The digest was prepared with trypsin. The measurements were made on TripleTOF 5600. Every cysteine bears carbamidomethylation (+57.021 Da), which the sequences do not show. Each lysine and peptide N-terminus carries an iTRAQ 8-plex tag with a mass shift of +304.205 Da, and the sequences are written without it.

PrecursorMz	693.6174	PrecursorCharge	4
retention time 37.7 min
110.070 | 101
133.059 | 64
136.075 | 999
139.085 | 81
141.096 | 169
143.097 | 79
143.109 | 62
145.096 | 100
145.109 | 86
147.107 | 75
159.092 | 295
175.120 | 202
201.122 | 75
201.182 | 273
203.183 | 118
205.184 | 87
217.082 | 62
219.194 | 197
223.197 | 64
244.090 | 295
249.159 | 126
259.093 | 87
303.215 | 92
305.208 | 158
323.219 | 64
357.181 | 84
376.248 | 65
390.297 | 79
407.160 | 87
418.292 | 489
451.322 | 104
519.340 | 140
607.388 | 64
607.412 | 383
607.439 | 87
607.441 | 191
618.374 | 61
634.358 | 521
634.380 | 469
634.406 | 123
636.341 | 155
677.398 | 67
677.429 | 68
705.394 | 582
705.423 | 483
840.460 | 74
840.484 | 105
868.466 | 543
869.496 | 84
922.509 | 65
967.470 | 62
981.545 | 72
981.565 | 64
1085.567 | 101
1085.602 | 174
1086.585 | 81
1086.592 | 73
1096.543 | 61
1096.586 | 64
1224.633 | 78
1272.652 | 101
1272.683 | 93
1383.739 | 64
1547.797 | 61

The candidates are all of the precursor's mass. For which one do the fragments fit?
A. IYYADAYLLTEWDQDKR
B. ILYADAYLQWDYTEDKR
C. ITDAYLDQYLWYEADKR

Answer: C
Matched b and y ions per candidate: 3 for A, 3 for B and 13 for C.

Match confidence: very high
Annotation:
136.075 Y immonium
705.394 b4
868.466 b5
418.292 b1
705.423 y3-NH3
634.380 b3
607.412 y2
159.092 W immonium
244.090 internal DQ
175.120 y1
1085.602 y6
305.208 cleaved tag
636.341 y7++
519.340 b2
390.297 a1
1224.633 b8
922.509 y5
1096.586 b7
981.565 b6
217.082 internal TD
1547.797 y9